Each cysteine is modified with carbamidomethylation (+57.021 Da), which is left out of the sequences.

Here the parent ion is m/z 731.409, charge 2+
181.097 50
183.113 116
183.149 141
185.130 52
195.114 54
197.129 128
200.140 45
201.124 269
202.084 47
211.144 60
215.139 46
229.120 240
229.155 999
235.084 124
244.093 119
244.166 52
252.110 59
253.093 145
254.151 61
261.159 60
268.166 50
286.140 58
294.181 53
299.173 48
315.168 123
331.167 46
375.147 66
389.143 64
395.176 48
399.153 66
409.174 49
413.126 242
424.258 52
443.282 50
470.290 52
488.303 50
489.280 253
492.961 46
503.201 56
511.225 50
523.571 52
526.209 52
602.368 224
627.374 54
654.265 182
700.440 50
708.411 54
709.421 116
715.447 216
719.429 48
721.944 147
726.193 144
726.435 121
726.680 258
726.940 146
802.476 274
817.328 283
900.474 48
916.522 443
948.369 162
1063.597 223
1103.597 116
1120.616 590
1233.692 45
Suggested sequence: LDIGFNSLISNIR (prob. 0.99)
Mods: none
Molecular formula: C65H108N18O20
Calculated mass: 1460.7987 Da
Intensity explained: 36%
Precursor neutral mass: 1460.803 Da
Residues the ladder does not order: L1-D2, S10-R13
Ion assignments:
- 201.124: a(2)
- 229.120: b(2)
- 286.140: int. DIG
- 315.168: int. NSL
- 489.280: y(4)
- 602.368: y(5)
- 715.447: y(6)
- 802.476: y(7)
- 916.522: y(8)
- 1063.597: y(9)
- 1103.597: y(10)-NH3
- 1120.616: y(10)
- 1233.692: y(11)

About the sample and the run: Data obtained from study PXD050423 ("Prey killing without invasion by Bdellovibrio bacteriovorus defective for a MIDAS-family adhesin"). Sample conditions: organism: Escherichia coli prey with Bdellovibrio bacteriovorus predator; strain: B. bacteriovorus HD100 Δbd0875 on E. coli S17-1; material: empty bdelloplasts enriched by Percoll gradient; genotype: predator deletion of bd0875 (MIDAS adhesin). Proteins were cut into peptides with trypsin. Run on Q Exactive, fragmented with HCD.